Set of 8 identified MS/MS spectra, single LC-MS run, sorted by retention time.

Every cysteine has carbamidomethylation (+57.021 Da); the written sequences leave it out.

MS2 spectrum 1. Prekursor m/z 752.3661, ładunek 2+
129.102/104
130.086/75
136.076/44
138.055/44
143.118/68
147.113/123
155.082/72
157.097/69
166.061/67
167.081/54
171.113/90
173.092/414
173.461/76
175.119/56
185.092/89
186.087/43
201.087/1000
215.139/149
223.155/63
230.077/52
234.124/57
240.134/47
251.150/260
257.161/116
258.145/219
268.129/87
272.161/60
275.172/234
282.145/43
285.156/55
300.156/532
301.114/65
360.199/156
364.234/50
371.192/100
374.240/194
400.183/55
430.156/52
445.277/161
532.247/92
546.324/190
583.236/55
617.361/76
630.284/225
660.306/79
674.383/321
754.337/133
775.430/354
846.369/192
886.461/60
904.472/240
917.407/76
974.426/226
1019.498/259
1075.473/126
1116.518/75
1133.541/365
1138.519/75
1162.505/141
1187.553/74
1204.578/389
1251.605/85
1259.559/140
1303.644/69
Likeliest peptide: AEVANDETGATAVQK
Chance of being right: 0.99
Share of listed intensity explained: 68%
Measured neutral mass: 1502.718 Da
Stretches of unproven order: A1-E2
Ion assignments:
129.102/104 = y1-H2O
130.086/75 = y1-NH3
136.076/44 = unassigned
138.055/44 = unassigned
143.118/68 = int VA-CO
147.113/123 = y1
155.082/72 = unassigned
157.097/69 = unassigned
166.061/67 = unassigned
167.081/54 = unassigned
171.113/90 = int VA
173.092/414 = a2
173.461/76 = unassigned
175.119/56 = unassigned
185.092/89 = unassigned
186.087/43 = int AN
201.087/1000 = b2
215.139/149 = unassigned
223.155/63 = unassigned
230.077/52 = int ND
234.124/57 = unassigned
240.134/47 = unassigned
251.150/260 = unassigned
257.161/116 = y2-H2O
258.145/219 = y2-NH3
268.129/87 = unassigned
272.161/60 = a3
275.172/234 = y2
282.145/43 = b3-H2O
285.156/55 = int VAN
300.156/532 = b3
301.114/65 = int AND
360.199/156 = unassigned
364.234/50 = unassigned
371.192/100 = b4
374.240/194 = y3
400.183/55 = int VAND
430.156/52 = int ANDE
445.277/161 = y4
532.247/92 = unassigned
546.324/190 = y5
583.236/55 = b6-NH3
617.361/76 = y6
630.284/225 = unassigned
660.306/79 = unassigned
674.383/321 = y7
754.337/133 = unassigned
775.430/354 = y8
846.369/192 = unassigned
886.461/60 = y9-H2O
904.472/240 = y9
917.407/76 = unassigned
974.426/226 = unassigned
1019.498/259 = y10
1075.473/126 = unassigned
1116.518/75 = y11-NH3
1133.541/365 = y11
1138.519/75 = unassigned
1162.505/141 = unassigned
1187.553/74 = y12-NH3
1204.578/389 = y12
1251.605/85 = unassigned
1259.559/140 = unassigned
1303.644/69 = y13
Probable second peptide in the scan: ELPSTGAGEQGDGQR (2+), giving y1 = 175.119, y3 = 360.199, y5 = 532.247, y6 = 660.306, y8 = 846.369, y9 = 917.407, y10 = 974.426, y11 = 1075.473, y12 = 1162.505, y13 = 1259.559

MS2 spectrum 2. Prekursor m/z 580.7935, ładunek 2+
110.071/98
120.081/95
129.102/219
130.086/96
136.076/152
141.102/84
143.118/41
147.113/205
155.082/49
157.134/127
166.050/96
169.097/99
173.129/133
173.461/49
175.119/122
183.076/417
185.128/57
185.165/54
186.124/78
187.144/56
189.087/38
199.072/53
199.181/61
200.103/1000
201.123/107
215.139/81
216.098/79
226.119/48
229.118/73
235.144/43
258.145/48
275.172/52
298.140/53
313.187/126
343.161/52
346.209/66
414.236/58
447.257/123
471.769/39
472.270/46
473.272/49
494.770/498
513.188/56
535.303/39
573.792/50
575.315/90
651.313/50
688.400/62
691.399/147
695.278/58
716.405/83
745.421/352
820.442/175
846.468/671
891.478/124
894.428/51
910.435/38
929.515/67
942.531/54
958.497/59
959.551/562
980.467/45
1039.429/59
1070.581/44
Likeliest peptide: GDPAESTTAAIK
Chance of being right: 0.90
Share of listed intensity explained: 18%
Measured neutral mass: 1159.572 Da
Stretches of unproven order: G1-D2, S6-I11
Ion assignments:
110.071/98 = unassigned
120.081/95 = unassigned
129.102/219 = y1-H2O
130.086/96 = y1-NH3
136.076/152 = unassigned
141.102/84 = unassigned
143.118/41 = unassigned
147.113/205 = y1
155.082/49 = unassigned
157.134/127 = unassigned
166.050/96 = unassigned
169.097/99 = unassigned
173.129/133 = unassigned
173.461/49 = unassigned
175.119/122 = unassigned
183.076/417 = unassigned
185.128/57 = unassigned
185.165/54 = unassigned
186.124/78 = unassigned
187.144/56 = unassigned
189.087/38 = unassigned
199.072/53 = unassigned
199.181/61 = unassigned
200.103/1000 = unassigned
201.123/107 = unassigned
215.139/81 = unassigned
216.098/79 = unassigned
226.119/48 = unassigned
229.118/73 = unassigned
235.144/43 = unassigned
258.145/48 = unassigned
275.172/52 = unassigned
298.140/53 = unassigned
313.187/126 = unassigned
343.161/52 = unassigned
346.209/66 = unassigned
414.236/58 = unassigned
447.257/123 = unassigned
471.769/39 = unassigned
472.270/46 = unassigned
473.272/49 = unassigned
494.770/498 = y10++
513.188/56 = unassigned
535.303/39 = unassigned
573.792/50 = unassigned
575.315/90 = unassigned
651.313/50 = unassigned
688.400/62 = unassigned
691.399/147 = y7
695.278/58 = unassigned
716.405/83 = unassigned
745.421/352 = unassigned
820.442/175 = y8
846.468/671 = unassigned
891.478/124 = y9
894.428/51 = unassigned
910.435/38 = unassigned
929.515/67 = unassigned
942.531/54 = unassigned
958.497/59 = unassigned
959.551/562 = unassigned
980.467/45 = unassigned
1039.429/59 = unassigned
1070.581/44 = unassigned

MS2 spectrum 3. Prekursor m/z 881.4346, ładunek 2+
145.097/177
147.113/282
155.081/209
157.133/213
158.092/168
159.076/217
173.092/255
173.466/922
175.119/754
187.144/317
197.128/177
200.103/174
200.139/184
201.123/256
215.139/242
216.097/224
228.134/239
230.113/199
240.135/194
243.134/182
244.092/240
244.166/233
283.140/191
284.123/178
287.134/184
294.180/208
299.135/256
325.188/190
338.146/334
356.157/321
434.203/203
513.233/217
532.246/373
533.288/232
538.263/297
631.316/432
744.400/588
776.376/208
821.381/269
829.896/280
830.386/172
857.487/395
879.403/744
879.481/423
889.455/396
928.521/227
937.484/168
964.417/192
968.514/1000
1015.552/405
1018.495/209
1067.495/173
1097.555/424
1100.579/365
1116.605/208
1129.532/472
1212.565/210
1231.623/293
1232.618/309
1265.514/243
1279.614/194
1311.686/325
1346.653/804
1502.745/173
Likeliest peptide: ASTGVDDTSAIIVQNDR
Chance of being right: 0.99
Share of listed intensity explained: 30%
Measured neutral mass: 1760.855 Da
Stretches of unproven order: A1-S2, G4-V5, Q14-D16
Ion assignments:
145.097/177 = unassigned
147.113/282 = unassigned
155.081/209 = unassigned
157.133/213 = unassigned
158.092/168 = y1-NH3
159.076/217 = b2
173.092/255 = unassigned
173.466/922 = unassigned
175.119/754 = y1
187.144/317 = unassigned
197.128/177 = unassigned
200.103/174 = unassigned
200.139/184 = unassigned
201.123/256 = unassigned
215.139/242 = unassigned
216.097/224 = unassigned
228.134/239 = unassigned
230.113/199 = unassigned
240.135/194 = unassigned
243.134/182 = unassigned
244.092/240 = unassigned
244.166/233 = unassigned
283.140/191 = unassigned
284.123/178 = unassigned
287.134/184 = unassigned
294.180/208 = unassigned
299.135/256 = b4-H2O
325.188/190 = unassigned
338.146/334 = unassigned
356.157/321 = unassigned
434.203/203 = unassigned
513.233/217 = b6-H2O
532.246/373 = y4
533.288/232 = unassigned
538.263/297 = unassigned
631.316/432 = y5
744.400/588 = y6
776.376/208 = unassigned
821.381/269 = unassigned
829.896/280 = unassigned
830.386/172 = unassigned
857.487/395 = y7
879.403/744 = unassigned
879.481/423 = unassigned
889.455/396 = unassigned
928.521/227 = y8
937.484/168 = unassigned
964.417/192 = unassigned
968.514/1000 = unassigned
1015.552/405 = y9
1018.495/209 = unassigned
1067.495/173 = unassigned
1097.555/424 = unassigned
1100.579/365 = unassigned
1116.605/208 = y10
1129.532/472 = unassigned
1212.565/210 = unassigned
1231.623/293 = y11
1232.618/309 = y11 isotope
1265.514/243 = unassigned
1279.614/194 = unassigned
1311.686/325 = unassigned
1346.653/804 = y12
1502.745/173 = y14

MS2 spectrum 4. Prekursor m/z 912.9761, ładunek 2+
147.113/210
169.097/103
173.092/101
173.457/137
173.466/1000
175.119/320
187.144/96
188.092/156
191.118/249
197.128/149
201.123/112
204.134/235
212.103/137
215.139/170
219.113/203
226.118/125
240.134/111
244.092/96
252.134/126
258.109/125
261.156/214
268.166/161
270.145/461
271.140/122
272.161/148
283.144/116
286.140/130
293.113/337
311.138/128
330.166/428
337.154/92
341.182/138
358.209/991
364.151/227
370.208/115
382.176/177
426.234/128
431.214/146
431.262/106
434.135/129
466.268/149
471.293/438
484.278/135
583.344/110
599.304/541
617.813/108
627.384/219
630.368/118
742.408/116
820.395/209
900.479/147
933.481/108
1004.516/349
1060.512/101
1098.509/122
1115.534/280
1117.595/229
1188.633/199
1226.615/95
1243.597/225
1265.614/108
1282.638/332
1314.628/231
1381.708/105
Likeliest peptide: ATIGTVGNEDHSLVNLGK
Chance of being right: 0.90
Share of listed intensity explained: 11%
Measured neutral mass: 1823.938 Da
Stretches of unproven order: A1-T2, I3-T5, G7-V14, N15-L16
Ion assignments:
147.113/210 = y1
169.097/103 = unassigned
173.092/101 = b2
173.457/137 = unassigned
173.466/1000 = unassigned
175.119/320 = unassigned
187.144/96 = unassigned
188.092/156 = unassigned
191.118/249 = unassigned
197.128/149 = unassigned
201.123/112 = unassigned
204.134/235 = y2
212.103/137 = unassigned
215.139/170 = unassigned
219.113/203 = unassigned
226.118/125 = unassigned
240.134/111 = unassigned
244.092/96 = unassigned
252.134/126 = unassigned
258.109/125 = unassigned
261.156/214 = unassigned
268.166/161 = b3-H2O
270.145/461 = unassigned
271.140/122 = unassigned
272.161/148 = unassigned
283.144/116 = unassigned
286.140/130 = unassigned
293.113/337 = unassigned
311.138/128 = unassigned
330.166/428 = unassigned
337.154/92 = unassigned
341.182/138 = unassigned
358.209/991 = unassigned
364.151/227 = unassigned
370.208/115 = unassigned
382.176/177 = unassigned
426.234/128 = b5-H2O
431.214/146 = unassigned
431.262/106 = y4
434.135/129 = unassigned
466.268/149 = unassigned
471.293/438 = unassigned
484.278/135 = unassigned
583.344/110 = unassigned
599.304/541 = unassigned
617.813/108 = unassigned
627.384/219 = unassigned
630.368/118 = unassigned
742.408/116 = unassigned
820.395/209 = unassigned
900.479/147 = unassigned
933.481/108 = unassigned
1004.516/349 = unassigned
1060.512/101 = unassigned
1098.509/122 = unassigned
1115.534/280 = unassigned
1117.595/229 = unassigned
1188.633/199 = unassigned
1226.615/95 = unassigned
1243.597/225 = unassigned
1265.614/108 = y12-NH3
1282.638/332 = y12
1314.628/231 = unassigned
1381.708/105 = y13

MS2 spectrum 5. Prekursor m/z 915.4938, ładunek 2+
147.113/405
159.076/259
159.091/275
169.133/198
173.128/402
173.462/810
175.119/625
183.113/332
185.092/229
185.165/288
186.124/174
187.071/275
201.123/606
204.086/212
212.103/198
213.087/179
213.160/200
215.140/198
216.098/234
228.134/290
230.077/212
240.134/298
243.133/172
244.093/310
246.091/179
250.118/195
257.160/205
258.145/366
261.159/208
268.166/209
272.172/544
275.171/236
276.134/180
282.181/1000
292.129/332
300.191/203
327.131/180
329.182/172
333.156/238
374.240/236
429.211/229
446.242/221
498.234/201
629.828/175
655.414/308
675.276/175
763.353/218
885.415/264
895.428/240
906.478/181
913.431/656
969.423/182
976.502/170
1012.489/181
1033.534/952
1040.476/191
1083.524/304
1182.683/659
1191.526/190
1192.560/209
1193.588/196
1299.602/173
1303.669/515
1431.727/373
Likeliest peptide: VTVVGAGNVGATCADVLVK
Chance of being right: 0.90
Share of listed intensity explained: 27%
Measured neutral mass: 1828.973 Da
Stretches of unproven order: V1-T2, G5-A6, G7-V9, G10-V18
Ion assignments:
147.113/405 = y1
159.076/259 = unassigned
159.091/275 = unassigned
169.133/198 = unassigned
173.128/402 = a2
173.462/810 = unassigned
175.119/625 = unassigned
183.113/332 = b2-H2O
185.092/229 = unassigned
185.165/288 = unassigned
186.124/174 = unassigned
187.071/275 = unassigned
201.123/606 = b2
204.086/212 = unassigned
212.103/198 = unassigned
213.087/179 = unassigned
213.160/200 = unassigned
215.140/198 = unassigned
216.098/234 = unassigned
228.134/290 = int VGA
230.077/212 = unassigned
240.134/298 = unassigned
243.133/172 = unassigned
244.093/310 = unassigned
246.091/179 = unassigned
250.118/195 = unassigned
257.160/205 = unassigned
258.145/366 = unassigned
261.159/208 = unassigned
268.166/209 = unassigned
272.172/544 = unassigned
275.171/236 = unassigned
276.134/180 = unassigned
282.181/1000 = b3-H2O
292.129/332 = unassigned
300.191/203 = b3
327.131/180 = unassigned
329.182/172 = int VGAT
333.156/238 = unassigned
374.240/236 = unassigned
429.211/229 = unassigned
446.242/221 = unassigned
498.234/201 = unassigned
629.828/175 = unassigned
655.414/308 = unassigned
675.276/175 = unassigned
763.353/218 = unassigned
885.415/264 = unassigned
895.428/240 = unassigned
906.478/181 = unassigned
913.431/656 = unassigned
969.423/182 = unassigned
976.502/170 = unassigned
1012.489/181 = unassigned
1033.534/952 = y10
1040.476/191 = unassigned
1083.524/304 = unassigned
1182.683/659 = unassigned
1191.526/190 = unassigned
1192.560/209 = unassigned
1193.588/196 = unassigned
1299.602/173 = unassigned
1303.669/515 = y13
1431.727/373 = y15

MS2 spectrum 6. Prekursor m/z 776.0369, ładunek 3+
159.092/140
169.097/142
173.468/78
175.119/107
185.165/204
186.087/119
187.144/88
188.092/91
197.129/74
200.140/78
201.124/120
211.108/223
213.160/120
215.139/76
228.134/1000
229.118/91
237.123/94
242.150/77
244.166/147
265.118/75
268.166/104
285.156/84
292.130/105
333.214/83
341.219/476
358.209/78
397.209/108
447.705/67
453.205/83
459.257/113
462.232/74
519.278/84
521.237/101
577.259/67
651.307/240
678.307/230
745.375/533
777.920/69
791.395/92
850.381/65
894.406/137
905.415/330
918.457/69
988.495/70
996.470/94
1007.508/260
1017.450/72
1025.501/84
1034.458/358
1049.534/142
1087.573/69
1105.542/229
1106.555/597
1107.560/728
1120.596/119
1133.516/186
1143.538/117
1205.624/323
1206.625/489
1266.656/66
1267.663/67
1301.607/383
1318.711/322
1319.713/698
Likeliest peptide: YTMSSQLTLPAVECPEGESVK
Chance of being right: 0.90
Share of listed intensity explained: 21%
Measured neutral mass: 2325.089 Da
Stretches of unproven order: Y1-T2, M3-L9, P10-A11, P15-E16, G17-E18, S19-K21
Ion assignments:
159.092/140 = unassigned
169.097/142 = unassigned
173.468/78 = unassigned
175.119/107 = unassigned
185.165/204 = unassigned
186.087/119 = unassigned
187.144/88 = unassigned
188.092/91 = unassigned
197.129/74 = unassigned
200.140/78 = unassigned
201.124/120 = unassigned
211.108/223 = unassigned
213.160/120 = unassigned
215.139/76 = unassigned
228.134/1000 = unassigned
229.118/91 = unassigned
237.123/94 = a2
242.150/77 = unassigned
244.166/147 = unassigned
265.118/75 = b2
268.166/104 = int PAV
285.156/84 = unassigned
292.130/105 = unassigned
333.214/83 = y3
341.219/476 = unassigned
358.209/78 = unassigned
397.209/108 = int PAVE
447.705/67 = unassigned
453.205/83 = y8++
459.257/113 = unassigned
462.232/74 = unassigned
519.278/84 = y5
521.237/101 = unassigned
577.259/67 = unassigned
651.307/240 = y12++
678.307/230 = unassigned
745.375/533 = y7
777.920/69 = unassigned
791.395/92 = unassigned
850.381/65 = unassigned
894.406/137 = b8-H2O
905.415/330 = unassigned
918.457/69 = unassigned
988.495/70 = unassigned
996.470/94 = unassigned
1007.508/260 = unassigned
1017.450/72 = unassigned
1025.501/84 = b9
1034.458/358 = y9
1049.534/142 = unassigned
1087.573/69 = unassigned
1105.542/229 = unassigned
1106.555/597 = unassigned
1107.560/728 = unassigned
1120.596/119 = unassigned
1133.516/186 = y10
1143.538/117 = unassigned
1205.624/323 = unassigned
1206.625/489 = unassigned
1266.656/66 = unassigned
1267.663/67 = unassigned
1301.607/383 = y12
1318.711/322 = unassigned
1319.713/698 = unassigned

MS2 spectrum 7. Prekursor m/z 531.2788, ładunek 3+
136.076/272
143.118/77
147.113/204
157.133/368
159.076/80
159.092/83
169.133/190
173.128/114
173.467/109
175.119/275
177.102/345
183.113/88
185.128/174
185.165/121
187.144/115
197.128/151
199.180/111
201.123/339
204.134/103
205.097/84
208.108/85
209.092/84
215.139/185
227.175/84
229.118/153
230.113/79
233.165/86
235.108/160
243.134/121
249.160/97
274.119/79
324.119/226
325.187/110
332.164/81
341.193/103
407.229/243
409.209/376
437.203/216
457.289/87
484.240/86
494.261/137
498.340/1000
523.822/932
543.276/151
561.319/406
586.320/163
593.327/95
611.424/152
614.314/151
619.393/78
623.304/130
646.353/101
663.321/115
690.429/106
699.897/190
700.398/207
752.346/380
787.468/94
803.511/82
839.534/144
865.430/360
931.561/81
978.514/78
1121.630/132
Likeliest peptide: ALESAAALLEESPYK
Chance of being right: 0.99
Share of listed intensity explained: 25%
Measured neutral mass: 1590.815 Da
Stretches of unproven order: A1-L2, E3-A6, P13-Y14
Ion assignments:
136.076/272 = imm. Y
143.118/77 = unassigned
147.113/204 = y1
157.133/368 = a2
159.076/80 = unassigned
159.092/83 = unassigned
169.133/190 = unassigned
173.128/114 = unassigned
173.467/109 = unassigned
175.119/275 = unassigned
177.102/345 = unassigned
183.113/88 = unassigned
185.128/174 = b2
185.165/121 = unassigned
187.144/115 = unassigned
197.128/151 = unassigned
199.180/111 = unassigned
201.123/339 = unassigned
204.134/103 = unassigned
205.097/84 = unassigned
208.108/85 = unassigned
209.092/84 = unassigned
215.139/185 = unassigned
227.175/84 = unassigned
229.118/153 = unassigned
230.113/79 = int SAA
233.165/86 = unassigned
235.108/160 = unassigned
243.134/121 = unassigned
249.160/97 = unassigned
274.119/79 = unassigned
324.119/226 = unassigned
325.187/110 = unassigned
332.164/81 = unassigned
341.193/103 = unassigned
407.229/243 = y3
409.209/376 = unassigned
437.203/216 = unassigned
457.289/87 = unassigned
484.240/86 = unassigned
494.261/137 = y4
498.340/1000 = unassigned
523.822/932 = unassigned
543.276/151 = b6
561.319/406 = unassigned
586.320/163 = a7
593.327/95 = unassigned
611.424/152 = unassigned
614.314/151 = b7
619.393/78 = unassigned
623.304/130 = y5
646.353/101 = unassigned
663.321/115 = unassigned
690.429/106 = unassigned
699.897/190 = unassigned
700.398/207 = unassigned
752.346/380 = y6
787.468/94 = unassigned
803.511/82 = unassigned
839.534/144 = unassigned
865.430/360 = y7
931.561/81 = unassigned
978.514/78 = y8
1121.630/132 = unassigned

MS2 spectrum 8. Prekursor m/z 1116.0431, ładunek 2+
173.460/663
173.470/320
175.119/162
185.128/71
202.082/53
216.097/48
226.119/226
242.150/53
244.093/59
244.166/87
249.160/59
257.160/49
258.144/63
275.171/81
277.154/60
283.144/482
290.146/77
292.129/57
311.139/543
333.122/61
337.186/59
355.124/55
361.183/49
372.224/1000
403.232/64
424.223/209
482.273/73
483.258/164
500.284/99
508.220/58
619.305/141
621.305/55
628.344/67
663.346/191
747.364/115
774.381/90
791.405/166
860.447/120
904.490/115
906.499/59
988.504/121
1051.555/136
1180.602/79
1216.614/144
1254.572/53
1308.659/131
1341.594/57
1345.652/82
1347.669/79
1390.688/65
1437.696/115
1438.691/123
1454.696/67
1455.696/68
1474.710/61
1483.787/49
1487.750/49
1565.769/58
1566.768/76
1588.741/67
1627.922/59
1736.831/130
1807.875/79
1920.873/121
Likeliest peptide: FYLAGNQEQEFLQYQPQK
Chance of being right: 0.99
Share of listed intensity explained: 58%
Measured neutral mass: 2230.072 Da
Stretches of unproven order: F1-Y2, G5-N6, Q17-K18
Ion assignments:
173.460/663 = unassigned
173.470/320 = unassigned
175.119/162 = unassigned
185.128/71 = int LA
202.082/53 = unassigned
216.097/48 = unassigned
226.119/226 = int QP
242.150/53 = int LQ
244.093/59 = unassigned
244.166/87 = unassigned
249.160/59 = int YL-CO
257.160/49 = y2-H2O
258.144/63 = y2-NH3
275.171/81 = y2
277.154/60 = int YL
283.144/482 = a2
290.146/77 = unassigned
292.129/57 = int QY
311.139/543 = b2
333.122/61 = unassigned
337.186/59 = unassigned
355.124/55 = unassigned
361.183/49 = unassigned
372.224/1000 = y3
403.232/64 = unassigned
424.223/209 = b3
482.273/73 = y4-H2O
483.258/164 = y4-NH3
500.284/99 = y4
508.220/58 = unassigned
619.305/141 = unassigned
621.305/55 = unassigned
628.344/67 = unassigned
663.346/191 = y5
747.364/115 = unassigned
774.381/90 = y6-NH3
791.405/166 = y6
860.447/120 = unassigned
904.490/115 = y7
906.499/59 = unassigned
988.504/121 = unassigned
1051.555/136 = y8
1180.602/79 = y9
1216.614/144 = unassigned
1254.572/53 = unassigned
1308.659/131 = y10
1341.594/57 = unassigned
1345.652/82 = unassigned
1347.669/79 = unassigned
1390.688/65 = unassigned
1437.696/115 = y11
1438.691/123 = y11 isotope
1454.696/67 = unassigned
1455.696/68 = unassigned
1474.710/61 = unassigned
1483.787/49 = unassigned
1487.750/49 = unassigned
1565.769/58 = y12
1566.768/76 = y12 isotope
1588.741/67 = unassigned
1627.922/59 = unassigned
1736.831/130 = y14
1807.875/79 = y15
1920.873/121 = unassigned

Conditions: Recorded for this sample: organism: mouse gut microbiome with Escherichia coli spike-in; material: feces peptides spiked with E. coli peptides; treatment: 13C-labeled E. coli peptide spike-in; dose: 2 atom% 13C. Proteins were cut into peptides with trypsin. Peptides were fragmented with HCD and the spectra were recorded on Orbitrap Fusion.